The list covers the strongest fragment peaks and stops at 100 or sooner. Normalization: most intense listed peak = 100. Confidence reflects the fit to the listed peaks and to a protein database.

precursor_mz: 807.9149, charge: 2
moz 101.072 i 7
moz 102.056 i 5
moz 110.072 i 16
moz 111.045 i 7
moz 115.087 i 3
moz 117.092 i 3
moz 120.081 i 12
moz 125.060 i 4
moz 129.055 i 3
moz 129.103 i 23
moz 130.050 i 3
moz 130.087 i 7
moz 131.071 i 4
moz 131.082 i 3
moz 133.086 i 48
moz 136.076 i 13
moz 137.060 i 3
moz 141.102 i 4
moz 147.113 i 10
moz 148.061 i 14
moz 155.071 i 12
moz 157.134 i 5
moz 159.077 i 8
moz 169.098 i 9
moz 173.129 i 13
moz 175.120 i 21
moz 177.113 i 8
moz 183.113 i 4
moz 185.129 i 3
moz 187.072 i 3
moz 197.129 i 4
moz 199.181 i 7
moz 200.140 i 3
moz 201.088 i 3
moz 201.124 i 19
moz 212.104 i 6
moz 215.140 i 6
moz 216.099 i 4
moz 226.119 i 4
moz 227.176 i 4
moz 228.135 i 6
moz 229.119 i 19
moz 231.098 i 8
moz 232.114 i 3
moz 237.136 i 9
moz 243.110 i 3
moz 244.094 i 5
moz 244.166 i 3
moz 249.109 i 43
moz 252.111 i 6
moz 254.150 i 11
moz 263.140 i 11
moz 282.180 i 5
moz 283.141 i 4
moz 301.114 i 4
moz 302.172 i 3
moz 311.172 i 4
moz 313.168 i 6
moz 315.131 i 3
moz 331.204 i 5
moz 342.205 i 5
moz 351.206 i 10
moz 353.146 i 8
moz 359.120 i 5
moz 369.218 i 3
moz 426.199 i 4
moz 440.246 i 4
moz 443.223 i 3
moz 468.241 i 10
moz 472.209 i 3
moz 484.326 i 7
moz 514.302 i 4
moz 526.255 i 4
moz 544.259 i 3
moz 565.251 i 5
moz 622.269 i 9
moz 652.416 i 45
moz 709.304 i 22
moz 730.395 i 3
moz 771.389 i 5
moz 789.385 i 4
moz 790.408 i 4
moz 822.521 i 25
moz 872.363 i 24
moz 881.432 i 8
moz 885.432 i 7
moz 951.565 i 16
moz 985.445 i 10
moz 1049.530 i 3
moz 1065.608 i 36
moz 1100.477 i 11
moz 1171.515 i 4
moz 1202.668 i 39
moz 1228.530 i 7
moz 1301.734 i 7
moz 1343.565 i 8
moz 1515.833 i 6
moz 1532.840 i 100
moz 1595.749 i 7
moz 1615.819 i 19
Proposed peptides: {"VELSDVQNPAISITE": "good"}
Mass error: +0.3 ppm
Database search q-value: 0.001
Measured neutral mass: 1613.815 Da
Cleavage: one end was not made by the enzyme
Residues the ladder does not order: V1-E2, S4-D5, V6-Q7, P9-I13
Labelled peaks:
| m/z | ion |
|---|---|
| 101.07 | immonium Q |
| 102.06 | immonium E |
| 130.05 | y1-H2O |
| 148.06 | y1 |
| 201.12 | a2 |
| 229.12 | b2 |
| 231.10 | y2-H2O |
| 249.11 | y2 |
| 342.21 | b3 |
| 526.26 | b5-H2O |
| 544.26 | b5 |
| 730.40 | y7 |
| 771.39 | b7 |
| 885.43 | b8 |

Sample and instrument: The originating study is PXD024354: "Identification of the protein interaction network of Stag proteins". Organism of origin: Homo sapiens. Sample details: strain: HCT116 RAD21-mAID-mClover OsTIR1; material: chromatin-bound protein immunoprecipitate. Cleaved with trypsin. Measurements were performed with Q Exactive as the instrument. Note that fragments of known charge are reported as if singly charged.